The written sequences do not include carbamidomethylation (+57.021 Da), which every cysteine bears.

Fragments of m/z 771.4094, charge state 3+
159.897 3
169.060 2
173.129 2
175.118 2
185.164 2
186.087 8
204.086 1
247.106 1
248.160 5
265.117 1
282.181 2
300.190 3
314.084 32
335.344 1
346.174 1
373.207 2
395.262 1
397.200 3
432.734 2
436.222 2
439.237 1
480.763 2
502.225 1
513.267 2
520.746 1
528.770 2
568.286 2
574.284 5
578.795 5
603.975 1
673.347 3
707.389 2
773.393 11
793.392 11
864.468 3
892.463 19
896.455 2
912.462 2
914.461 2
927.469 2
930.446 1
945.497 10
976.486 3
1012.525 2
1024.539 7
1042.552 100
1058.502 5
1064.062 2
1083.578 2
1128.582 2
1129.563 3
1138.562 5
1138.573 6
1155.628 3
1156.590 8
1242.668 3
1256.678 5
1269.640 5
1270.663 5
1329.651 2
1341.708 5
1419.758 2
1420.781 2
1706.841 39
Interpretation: GQPREPQVYTLPPSRDELTK picked at isotope +1 (strong, 90%)
PTMs: none | Molecular formula: C101H163N29O33 | Monoisotopic mass: 2310.1968 Da | Matched intensity: 55% | Observed mass: 2311.206 Da (M+1 peak)
Ions assigned: 169.060 (b2-NH3) | 186.087 (b2) | 247.106 (internal-YT-H2O) | 248.160 (y2) | 265.117 (internal-YT) | 397.200 (b7++) | 439.237 (b4) | 513.267 (y9-NH3++) | 568.286 (b5) | 578.795 (b10++) | 793.392 (b7) | 864.468 (a8) | 892.463 (b8) | 945.497 (y8) | 1024.539 (y9-H2O) | 1042.552 (y9) | 1128.582 (a10) | 1138.562 (b10-H2O) | 1155.628 (y10) | 1156.590 (b10) | 1256.678 (y11) | 1269.640 (b11) | 1419.758 (y12)

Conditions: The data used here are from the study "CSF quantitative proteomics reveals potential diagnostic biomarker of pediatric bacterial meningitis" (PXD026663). Sample source (organism): Homo sapiens. Sample details: material: cerebrospinal fluid. Enzyme: trypsin. Instrument for these spectra: Q Exactive. These are deconvoluted peaks, so an ion of higher charge, the precursor included, can appear at its 1+ m/z.